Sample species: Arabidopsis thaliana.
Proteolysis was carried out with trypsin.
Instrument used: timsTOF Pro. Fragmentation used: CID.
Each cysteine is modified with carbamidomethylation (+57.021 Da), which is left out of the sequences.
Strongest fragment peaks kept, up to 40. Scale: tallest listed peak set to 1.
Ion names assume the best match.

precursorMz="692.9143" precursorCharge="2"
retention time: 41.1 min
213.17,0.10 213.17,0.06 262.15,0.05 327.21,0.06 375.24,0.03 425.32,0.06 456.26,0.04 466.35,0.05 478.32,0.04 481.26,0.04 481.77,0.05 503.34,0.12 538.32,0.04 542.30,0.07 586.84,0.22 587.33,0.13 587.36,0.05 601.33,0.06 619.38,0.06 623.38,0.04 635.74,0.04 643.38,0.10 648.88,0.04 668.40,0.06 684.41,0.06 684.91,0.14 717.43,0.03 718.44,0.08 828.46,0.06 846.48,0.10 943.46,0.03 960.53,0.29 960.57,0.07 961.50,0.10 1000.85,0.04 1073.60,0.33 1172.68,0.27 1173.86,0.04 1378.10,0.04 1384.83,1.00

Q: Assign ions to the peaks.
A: y2 +SR 262.15, y3 +L 375.24, y4 +K 503.34, y6 +VD 717.43, y7 +E 846.48, y8 +N 960.53, y9 +L 1073.60, y10 +V 1172.68, y10^2 586.84, y11^2 +L 643.38, b4 425.32, b6 +NE 668.40, y5-17 601.33, y7-18 828.46, precursor-17^2 684.41, precursor 1384.83, internal VLN 327.21

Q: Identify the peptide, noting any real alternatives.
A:
1. VLVLNEVDKLSR | confident

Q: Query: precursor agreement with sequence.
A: A theoretical m/z of 692.9116 puts the error at +4.0 ppm.

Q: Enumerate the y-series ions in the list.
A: y2, y3, y4, y6, y7, y8, y9, y10 and y11.